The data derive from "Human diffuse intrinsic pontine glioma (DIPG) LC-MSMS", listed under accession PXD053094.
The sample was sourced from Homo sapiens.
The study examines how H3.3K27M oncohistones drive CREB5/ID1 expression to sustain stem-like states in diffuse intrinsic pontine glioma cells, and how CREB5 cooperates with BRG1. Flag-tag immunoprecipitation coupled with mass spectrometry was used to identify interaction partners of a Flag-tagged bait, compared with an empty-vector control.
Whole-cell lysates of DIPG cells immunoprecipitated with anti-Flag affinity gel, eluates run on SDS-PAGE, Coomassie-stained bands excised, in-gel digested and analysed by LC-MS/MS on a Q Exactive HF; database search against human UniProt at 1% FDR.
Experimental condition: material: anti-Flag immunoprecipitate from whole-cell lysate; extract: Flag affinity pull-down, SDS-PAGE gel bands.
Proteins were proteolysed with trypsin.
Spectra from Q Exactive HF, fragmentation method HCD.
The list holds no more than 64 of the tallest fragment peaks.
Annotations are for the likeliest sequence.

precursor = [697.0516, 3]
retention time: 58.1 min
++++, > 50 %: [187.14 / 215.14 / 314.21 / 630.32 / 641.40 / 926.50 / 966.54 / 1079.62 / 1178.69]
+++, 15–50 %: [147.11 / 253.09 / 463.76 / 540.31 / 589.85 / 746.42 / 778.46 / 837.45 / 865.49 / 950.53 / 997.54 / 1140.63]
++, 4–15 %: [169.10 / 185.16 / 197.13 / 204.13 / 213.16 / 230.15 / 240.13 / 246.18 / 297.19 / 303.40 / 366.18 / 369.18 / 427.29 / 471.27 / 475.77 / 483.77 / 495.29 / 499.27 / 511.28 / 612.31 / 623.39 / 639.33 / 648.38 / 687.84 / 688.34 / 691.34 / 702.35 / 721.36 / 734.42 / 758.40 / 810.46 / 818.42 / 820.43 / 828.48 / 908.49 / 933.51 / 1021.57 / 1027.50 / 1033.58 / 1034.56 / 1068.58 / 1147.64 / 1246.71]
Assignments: y11 at 926.50; y8 at 630.32; y11^2 at 463.76; b9 at 837.45; b10 at 950.53; y18^2 at 746.42; y1 at 147.11; y12 at 997.54; KPA internal at 297.19; b10-NH3 at 933.51; PAALAA internal at 495.29; b11^2 at 511.28; PAA internal at 240.13; y13 at 1068.58; b11 at 1021.57; b10^2 at 475.77; b4 at 369.18; y9 at 758.40; y19^2 at 810.46; b9-NH3 at 820.43; y12^2 at 499.27; y8-H2O at 612.31; y11-H2O at 908.49
Sequence: TN(-nh3)GLTKPAALAAAPAKPGGAGGSK, doubtful, 35%; anything else, leaning, 65%